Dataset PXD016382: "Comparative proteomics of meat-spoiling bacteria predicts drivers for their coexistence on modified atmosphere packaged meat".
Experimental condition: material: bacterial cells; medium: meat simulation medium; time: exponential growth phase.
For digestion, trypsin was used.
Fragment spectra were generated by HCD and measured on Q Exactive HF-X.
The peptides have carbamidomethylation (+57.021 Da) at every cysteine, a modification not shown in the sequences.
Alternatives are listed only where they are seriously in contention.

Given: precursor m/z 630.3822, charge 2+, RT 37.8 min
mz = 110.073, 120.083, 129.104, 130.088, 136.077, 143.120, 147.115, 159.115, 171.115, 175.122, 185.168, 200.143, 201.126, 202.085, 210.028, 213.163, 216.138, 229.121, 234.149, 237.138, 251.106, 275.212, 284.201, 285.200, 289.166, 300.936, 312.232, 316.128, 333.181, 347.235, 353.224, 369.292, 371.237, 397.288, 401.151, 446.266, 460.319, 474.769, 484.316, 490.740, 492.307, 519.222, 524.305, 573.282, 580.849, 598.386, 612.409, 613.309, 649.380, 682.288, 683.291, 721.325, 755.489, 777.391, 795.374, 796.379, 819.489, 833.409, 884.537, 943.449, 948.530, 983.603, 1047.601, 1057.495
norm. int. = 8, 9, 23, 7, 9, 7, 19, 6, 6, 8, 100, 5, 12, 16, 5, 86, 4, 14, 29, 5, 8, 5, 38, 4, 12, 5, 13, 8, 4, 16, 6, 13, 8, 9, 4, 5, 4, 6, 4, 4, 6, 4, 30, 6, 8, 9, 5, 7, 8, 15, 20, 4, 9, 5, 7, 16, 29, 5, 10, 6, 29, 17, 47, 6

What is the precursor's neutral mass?
1258.750 Da, obtained as 2 × (m/z − 1.00728).

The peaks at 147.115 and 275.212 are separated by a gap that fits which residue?
The interval measures 128.097 and matches lysine (K), residue mass 128.095.

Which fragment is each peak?
mz,ion
129.10,y1-H2O
130.09,y1-NH3
143.12,int(GI-CO)
147.12,y1
171.12,int(GI)
185.17,a2
201.13,int(VE-CO)
213.16,b2
229.12,int(VE)
275.21,y2
312.23,b3
474.77,y8^2
492.31,y9-CH4SO^2
524.31,y9^2
580.85,y10^2
598.39,parent-CH4SO^2
649.38,y5
755.49,y7-CH4SO
819.49,y7
884.54,y8-CH4SO
948.53,y8
983.60,y9-CH4SO
1047.60,y9

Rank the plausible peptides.
- VIVEGINM(ox)IKK (99%)
Looks chimeric with: SNNFIYDDNR, charge 2, m/z 629.29; its peaks: y1 175.12, b2 202.09, y2 289.17, b3 316.13, y4 519.22, y5 682.29, y6 795.37